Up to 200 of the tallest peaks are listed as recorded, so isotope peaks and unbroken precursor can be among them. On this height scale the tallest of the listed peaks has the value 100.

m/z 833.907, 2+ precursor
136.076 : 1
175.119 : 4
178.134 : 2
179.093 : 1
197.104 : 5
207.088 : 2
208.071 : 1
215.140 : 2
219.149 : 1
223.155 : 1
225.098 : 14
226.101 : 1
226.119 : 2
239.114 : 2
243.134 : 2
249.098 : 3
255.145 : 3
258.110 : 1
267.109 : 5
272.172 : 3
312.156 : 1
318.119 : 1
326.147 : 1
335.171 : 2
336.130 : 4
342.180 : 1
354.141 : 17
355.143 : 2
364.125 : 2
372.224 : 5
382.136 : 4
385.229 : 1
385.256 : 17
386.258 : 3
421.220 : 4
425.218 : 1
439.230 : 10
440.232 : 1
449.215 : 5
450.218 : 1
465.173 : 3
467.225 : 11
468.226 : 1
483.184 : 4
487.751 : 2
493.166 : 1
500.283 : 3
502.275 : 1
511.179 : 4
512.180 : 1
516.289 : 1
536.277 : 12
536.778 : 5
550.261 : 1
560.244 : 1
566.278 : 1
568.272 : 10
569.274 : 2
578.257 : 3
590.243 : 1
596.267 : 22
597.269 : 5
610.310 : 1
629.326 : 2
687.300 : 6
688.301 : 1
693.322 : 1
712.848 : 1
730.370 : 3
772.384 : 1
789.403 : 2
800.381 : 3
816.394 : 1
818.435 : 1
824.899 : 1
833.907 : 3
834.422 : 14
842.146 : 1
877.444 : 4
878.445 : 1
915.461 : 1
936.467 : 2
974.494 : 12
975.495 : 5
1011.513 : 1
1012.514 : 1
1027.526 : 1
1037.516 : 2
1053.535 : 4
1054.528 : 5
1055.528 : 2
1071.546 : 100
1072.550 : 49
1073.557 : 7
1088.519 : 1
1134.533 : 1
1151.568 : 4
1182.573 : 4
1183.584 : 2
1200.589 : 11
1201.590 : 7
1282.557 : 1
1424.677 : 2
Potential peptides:
#1 IESHEPPFTEDLPR, 0.99
Chemical formula: C74H111N19O25
Calculated monoisotopic mass: 1665.7999 Da
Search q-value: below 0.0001
Ions assigned:
y1	175.119
y2	272.172
y3	385.256
y4	500.283
y5	629.326
y6	730.370
y7	877.444
y8	974.494
y8^2+	487.751
y9	1071.546
y9^2+	536.277
y10	1200.589
y12	1424.677
y12^2+	712.848
b2	243.134
b4	467.225
b5	596.267
b6	693.322
b11	1282.557
y2-NH3	255.145
y9-H2O	1053.535
y9-NH3	1054.528
y10-H2O	1182.573
b3-H2O	312.156
b4-H2O	449.215
b5-H2O	578.257
a2	215.140
a4	439.230
a5	568.272
precursor-H2O^2+	824.899
precursor^2+	833.907
internal SH-CO	197.104
internal SH-H2O	207.088
internal SH	225.098
internal HE-CO	239.114
internal HE-H2O	249.098
internal HE	267.109
internal ESH-H2O	336.130
internal PPF	342.180
internal ESH	354.141
internal ESHE	483.184
internal PFTED	590.243
internal PPFTED	687.300
internal SH 13C	226.101
internal ESH 13C	355.143
y3 13C	386.258
a4 13C	440.232
b4-H2O 13C	450.218
b4 13C	468.226
y9^2+ 13C	536.778
a5 13C	569.274
b5 13C	597.269
internal PPFTED 13C	688.301
y7 13C	878.445
y8 13C	975.495
y9-NH3 13C	1055.528
y9 13C	1072.550
y9 13C2	1073.557
y10-H2O 13C	1183.584
y10 13C	1201.590

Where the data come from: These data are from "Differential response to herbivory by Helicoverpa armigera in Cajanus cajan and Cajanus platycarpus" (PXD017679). The sample analysed here came from Cajanus cajan. Experimental condition: material: leaf. Peptides were produced with trypsin as the protease. Acquisition was done on Q Exactive HF.